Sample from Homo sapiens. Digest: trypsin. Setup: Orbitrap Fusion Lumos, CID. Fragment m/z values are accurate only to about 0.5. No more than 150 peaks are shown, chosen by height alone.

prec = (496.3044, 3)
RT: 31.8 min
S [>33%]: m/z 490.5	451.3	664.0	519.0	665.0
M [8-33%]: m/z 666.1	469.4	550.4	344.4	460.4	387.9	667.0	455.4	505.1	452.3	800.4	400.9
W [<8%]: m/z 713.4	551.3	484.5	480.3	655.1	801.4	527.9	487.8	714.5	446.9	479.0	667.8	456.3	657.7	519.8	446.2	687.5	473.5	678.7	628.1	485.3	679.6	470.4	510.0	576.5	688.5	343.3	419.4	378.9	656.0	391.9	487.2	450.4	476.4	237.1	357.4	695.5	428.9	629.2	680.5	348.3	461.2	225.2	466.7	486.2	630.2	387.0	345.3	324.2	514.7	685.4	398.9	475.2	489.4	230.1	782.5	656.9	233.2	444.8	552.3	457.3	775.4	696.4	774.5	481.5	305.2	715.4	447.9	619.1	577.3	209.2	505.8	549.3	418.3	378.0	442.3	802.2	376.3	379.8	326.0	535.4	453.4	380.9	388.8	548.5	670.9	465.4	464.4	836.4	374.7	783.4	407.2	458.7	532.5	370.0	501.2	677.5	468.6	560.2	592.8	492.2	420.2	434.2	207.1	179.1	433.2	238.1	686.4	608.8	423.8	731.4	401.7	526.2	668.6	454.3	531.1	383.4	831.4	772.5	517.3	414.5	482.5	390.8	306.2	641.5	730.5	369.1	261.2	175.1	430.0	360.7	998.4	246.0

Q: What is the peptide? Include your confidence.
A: (tmtpro)-IASHSHVK(tmtpro)
Certainty: 99%

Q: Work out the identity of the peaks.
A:
y1	451.3
y2	550.4
y3	687.5
y3++	344.4
y4++	387.9
b3	576.5
b4	713.4
b5	800.4
b5++	400.9
b6++	469.4
b7++	519.0
b6-H2O++	460.4
p-H2O+++	490.5
y1 M+1	452.3
y2 M+1	551.3
b3 M+1	577.3
b4 M+1	714.5
b5 M+1	801.4

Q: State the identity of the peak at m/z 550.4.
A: The signal at m/z 550.4 is annotated y2: the last 2 residues (VK), charge 1+.